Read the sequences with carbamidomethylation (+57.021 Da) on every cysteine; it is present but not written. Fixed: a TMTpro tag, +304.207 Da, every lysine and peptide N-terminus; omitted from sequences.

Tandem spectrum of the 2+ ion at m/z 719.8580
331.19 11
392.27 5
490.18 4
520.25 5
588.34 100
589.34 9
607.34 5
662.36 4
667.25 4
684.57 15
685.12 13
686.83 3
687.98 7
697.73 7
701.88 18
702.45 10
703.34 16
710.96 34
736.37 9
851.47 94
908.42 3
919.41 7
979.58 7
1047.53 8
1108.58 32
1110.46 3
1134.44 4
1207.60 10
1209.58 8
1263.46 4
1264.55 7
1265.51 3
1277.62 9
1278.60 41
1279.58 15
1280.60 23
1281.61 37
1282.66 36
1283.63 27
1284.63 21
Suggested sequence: SQSEDGAEVGR
Reliability: confident, 99%
Measured neutral mass: 1437.701 Da
Order not fixed by the main ion series: none
Assigned peaks:
331.19 y3
392.27 b1
520.25 b2
588.34 y6
607.34 b3
703.34 y7
710.96 parent-18^2+
736.37 b4
851.47 b5
908.42 b6
919.41 y9
979.58 b7
1047.53 y10
1108.58 b8
1207.60 b9
1264.55 b10
1265.51 b10 13C

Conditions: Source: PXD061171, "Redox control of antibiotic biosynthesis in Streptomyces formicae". Organism of origin: Streptomyces formicae. Recorded for this sample: material: whole-cell biomass; medium: SFM agar; time: 5 days growth. For digestion, trypsin was used. Instrument: Orbitrap Eclipse; fragmentation: CID. Fragment tolerance: 0.5 m/z.